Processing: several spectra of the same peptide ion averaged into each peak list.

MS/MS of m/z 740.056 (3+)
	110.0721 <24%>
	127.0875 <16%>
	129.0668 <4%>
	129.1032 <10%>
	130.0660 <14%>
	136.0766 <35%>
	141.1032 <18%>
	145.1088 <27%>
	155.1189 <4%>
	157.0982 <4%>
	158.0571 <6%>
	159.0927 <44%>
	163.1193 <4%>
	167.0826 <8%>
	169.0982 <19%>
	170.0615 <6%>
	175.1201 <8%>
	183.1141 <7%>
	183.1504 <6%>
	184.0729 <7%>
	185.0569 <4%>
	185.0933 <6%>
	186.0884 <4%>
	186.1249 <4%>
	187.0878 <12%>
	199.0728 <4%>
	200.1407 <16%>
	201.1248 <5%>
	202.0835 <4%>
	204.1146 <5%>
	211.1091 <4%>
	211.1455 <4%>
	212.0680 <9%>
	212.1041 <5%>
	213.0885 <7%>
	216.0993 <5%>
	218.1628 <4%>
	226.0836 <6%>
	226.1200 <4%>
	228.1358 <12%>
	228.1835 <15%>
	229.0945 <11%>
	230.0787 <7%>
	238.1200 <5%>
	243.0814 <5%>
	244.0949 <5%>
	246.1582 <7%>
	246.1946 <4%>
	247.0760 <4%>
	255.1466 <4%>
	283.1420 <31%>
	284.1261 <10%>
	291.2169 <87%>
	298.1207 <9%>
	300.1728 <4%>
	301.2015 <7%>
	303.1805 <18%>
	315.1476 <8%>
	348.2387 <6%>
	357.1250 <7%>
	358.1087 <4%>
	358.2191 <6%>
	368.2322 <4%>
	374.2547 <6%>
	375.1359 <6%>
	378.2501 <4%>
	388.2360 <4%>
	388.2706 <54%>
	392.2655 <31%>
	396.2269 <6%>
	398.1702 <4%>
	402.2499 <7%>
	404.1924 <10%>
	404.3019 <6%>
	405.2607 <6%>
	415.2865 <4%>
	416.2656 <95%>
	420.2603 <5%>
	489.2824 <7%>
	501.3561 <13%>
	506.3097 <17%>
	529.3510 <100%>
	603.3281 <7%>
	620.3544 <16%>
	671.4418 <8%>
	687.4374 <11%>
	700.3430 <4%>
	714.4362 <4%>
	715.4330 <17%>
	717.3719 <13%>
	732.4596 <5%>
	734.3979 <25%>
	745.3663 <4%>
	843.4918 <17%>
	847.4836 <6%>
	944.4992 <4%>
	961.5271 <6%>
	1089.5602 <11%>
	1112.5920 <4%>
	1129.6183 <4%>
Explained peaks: 291.2169: y1 +K[iTRAQ4plex]; 392.2655: y2 +T; 506.3097: y3 +N; 620.3544: y4 +N; 734.3979: y5 +N; 847.4836: y6 +I; 961.5271: y7 +N; 1129.6183: y9 +PA; 246.1582: b1 +[iTRAQ4plex]-T; 303.1805: b2 +G; 416.2656: b3 +I; 529.3510: b4 +L; 715.4330: b5 +W; 843.4918: b6 +Q; 1089.5602: b8 +MD; 374.2547: y2-H2O; 489.2824: y3-NH3; 603.3281: y4-NH3; 717.3719: y5-NH3; 944.4992: y7-NH3; 1112.5920: y9-NH3; 218.1628: a1; 388.2706: a3; 501.3561: a4; 687.4374: a5; 141.1032: int PA-CO; 169.0982: int PA; 185.0933: int DP-CO; 186.0884: int AN; 200.1407: int NI-CO; 213.0885: int DP; 216.0993: int NT; 228.1358: int NI; 229.0945: int NN; 247.0760: int MD; 283.1420: int PAN; 284.1261: int DPA; 300.1728: int LW; 315.1476: int WQ; 375.1359: int QMD; 396.2269: int PANI; 398.1702: int DPAN; 159.0927: imm. W; 145.1088: cleaved tag
Proposed peptide: [iTRAQ4plex]-TGILWQMDPANINNNTK[iTRAQ4plex]
Reliability: secure, 99%
Competing matches: none found
Elemental formula: C91[13C]6H156N26[15N]2O29S
Matched intensity: 68%
Bond coverage: 14 of 16

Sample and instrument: The sample derives from Plasmodium falciparum. Frag. method: HCD.